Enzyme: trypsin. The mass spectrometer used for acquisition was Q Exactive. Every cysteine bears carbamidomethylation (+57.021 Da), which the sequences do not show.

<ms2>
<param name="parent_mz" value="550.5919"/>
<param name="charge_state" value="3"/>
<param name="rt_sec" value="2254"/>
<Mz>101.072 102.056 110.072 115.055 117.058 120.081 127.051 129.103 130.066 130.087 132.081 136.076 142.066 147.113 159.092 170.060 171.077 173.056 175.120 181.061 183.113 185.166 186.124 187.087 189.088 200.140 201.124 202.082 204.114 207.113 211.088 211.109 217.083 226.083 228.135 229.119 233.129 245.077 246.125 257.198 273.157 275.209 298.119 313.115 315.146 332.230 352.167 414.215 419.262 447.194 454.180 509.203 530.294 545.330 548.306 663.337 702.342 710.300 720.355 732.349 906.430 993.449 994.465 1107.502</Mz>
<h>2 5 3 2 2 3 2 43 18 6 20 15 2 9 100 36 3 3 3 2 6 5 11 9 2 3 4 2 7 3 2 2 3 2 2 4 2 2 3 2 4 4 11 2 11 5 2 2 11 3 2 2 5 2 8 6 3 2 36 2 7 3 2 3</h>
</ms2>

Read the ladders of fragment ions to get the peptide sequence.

The precursor m/z of 550.5919 at charge 3+ translates to a neutral mass of 1648.754 Da.

Take water plus a proton (19.018) as the start and read the y series from the C-terminus:
y1 147.113: +128.095 = K
y2 275.209: +128.096 = K
y3 332.230: +57.021 = G
y4 419.262: +87.032 = S
y5 548.306: +129.044 = E
y6 663.337: +115.031 = D
y7 720.355: +57.018 = G
y8 906.430: +186.075 = W
y10 1107.502: +201.072 = a gap that could be N + S
MH+ exceeds the last y ion by 542.26, corresponding to residues not identified by this step

b series, read from the N-terminus, beginning at a proton (1.007):
b2 315.146: +314.139 = a gap that could be Q + W
b3 414.215: +99.069 = V

b 414.215 plus y 1107.502 differs from the neutral mass plus two protons by 129.05 = E

These steps get as far as [314.139 Da]VE[201.072 Da]WGDESGKK, leaving the gaps open.

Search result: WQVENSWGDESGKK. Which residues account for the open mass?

Gap 314.139 -> WQ (314.138)
Gap 201.072 -> NS (201.075)
Total: 1648.748 Da calculated, 1648.754 Da from the precursor.

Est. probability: 99%
Assigned peaks: {"159.092": "Imm-W", "129.103": "y1-H2O", "720.355": "y7", "186.124": "int. GK", "315.146": "b2", "419.262": "y4", "298.119": "b2-NH3", "147.113": "y1", "548.306": "y5", "906.430": "y8", "130.087": "y1-NH3", "663.337": "y6", "530.294": "y5-H2O", "102.056": "Imm-E", "332.230": "y3", "275.209": "y2", "229.119": "int. VE", "201.124": "int. VE-CO", "273.157": "int. SGK", "1107.502": "y10", "200.140": "int. QV-CO", "173.056": "int. GD", "217.083": "int. ES", "702.342": "y7-H2O", "352.167": "y7-NH3++", "202.082": "int. NS", "414.215": "b3", "732.349": "y13++", "189.088": "int. ES-CO", "245.077": "int. DE", "228.135": "int. QV", "101.072": "Imm-Q", "211.109": "int. VE-H2O", "257.198": "y2-H2O"}